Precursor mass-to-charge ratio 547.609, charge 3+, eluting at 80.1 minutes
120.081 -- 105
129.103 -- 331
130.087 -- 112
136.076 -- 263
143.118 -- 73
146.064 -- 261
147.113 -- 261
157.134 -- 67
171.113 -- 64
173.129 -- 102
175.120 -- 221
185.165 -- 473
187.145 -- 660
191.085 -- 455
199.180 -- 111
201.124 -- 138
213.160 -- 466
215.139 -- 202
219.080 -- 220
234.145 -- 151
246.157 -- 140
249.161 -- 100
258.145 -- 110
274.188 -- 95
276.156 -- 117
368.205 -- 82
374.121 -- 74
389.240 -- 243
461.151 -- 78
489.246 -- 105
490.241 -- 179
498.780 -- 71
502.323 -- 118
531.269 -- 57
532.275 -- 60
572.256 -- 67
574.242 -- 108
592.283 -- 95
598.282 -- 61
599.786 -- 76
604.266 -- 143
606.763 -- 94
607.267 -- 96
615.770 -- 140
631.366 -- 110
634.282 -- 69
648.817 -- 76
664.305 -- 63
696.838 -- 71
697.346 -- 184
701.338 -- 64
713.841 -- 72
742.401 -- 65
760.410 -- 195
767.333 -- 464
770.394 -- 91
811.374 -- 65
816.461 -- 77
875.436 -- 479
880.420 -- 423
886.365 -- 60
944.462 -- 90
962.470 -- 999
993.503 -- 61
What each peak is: 175.120 (y(1)); 274.188 (y(2)); 770.394 (y(6)); 599.786 (y(10)^2); 664.305 (y(11)^2); 713.841 (y(12)^2); 215.139 (b(2)); 187.145 (a(2))
Interpretation: TLVEANNEHMVEVR (0.90)
Mods: none | Explained intensity: 13% | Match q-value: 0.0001 | Protein match: Lysine-specific demethylase 6A (Kdm6a, O70546) | Position in protein: 988-1001 | Organism: Mus musculus
Probably mixed in: MSDEEILEK, charge 2, m/z 547.26; its peaks: 147.113 (y(1)); 219.080 (b(2)); 276.156 (y(2)); 389.240 (y(3)); 502.323 (y(4)); 631.366 (y(5)); 760.410 (y(6)); 875.436 (y(7)); 962.470 (y(8))

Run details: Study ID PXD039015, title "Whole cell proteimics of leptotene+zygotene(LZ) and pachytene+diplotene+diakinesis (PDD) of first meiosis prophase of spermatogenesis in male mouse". Sample: Mus musculus. Enzyme: trypsin. Data were collected with HCD fragmentation on Q Exactive Plus.